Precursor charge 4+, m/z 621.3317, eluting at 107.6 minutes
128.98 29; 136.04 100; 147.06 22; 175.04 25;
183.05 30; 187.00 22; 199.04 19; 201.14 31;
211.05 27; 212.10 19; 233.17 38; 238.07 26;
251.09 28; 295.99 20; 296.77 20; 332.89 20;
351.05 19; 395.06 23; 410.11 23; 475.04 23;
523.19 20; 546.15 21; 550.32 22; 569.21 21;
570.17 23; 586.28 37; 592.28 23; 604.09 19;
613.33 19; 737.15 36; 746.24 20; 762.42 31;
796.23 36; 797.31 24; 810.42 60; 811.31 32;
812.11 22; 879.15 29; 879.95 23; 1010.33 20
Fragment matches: 147.06: y1, 569.21: y4, 810.42: y6, 1010.33: y8, 762.42: y13++, 211.05: b2, 395.06: b4, 523.19: b5, 796.23: b8, 737.15: b14++, 128.98: y1-H2O, 592.28: b6-H2O, 550.32: b11-H2O++, 183.05: a2, 295.99: a3, 136.04: imm Y, 797.31: b8 M+1, 811.31: y6 M+1
Putative peptide: LPLAQSADYGTNLQTVQLFM[Oxidation]KK, very strong
Modified residues: oxidation on M20
Elemental formula: C111H180N28O34S
Precursor error: +1.6 ppm
Source protein: Spectrin beta chain, erythrocytic (SPTB, P11277)
Position in protein: 1498-1519

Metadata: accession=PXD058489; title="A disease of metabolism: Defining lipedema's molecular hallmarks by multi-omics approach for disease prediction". Organism: Homo sapiens. Experimental condition: run type: fraction series; material: subcutaneous adipose tissue; fraction: gel slice 1. Digestion was done with trypsin. MS used: Orbitrap Fusion Lumos. Fragments were measured at unit resolution, so match them within 0.5 m/z.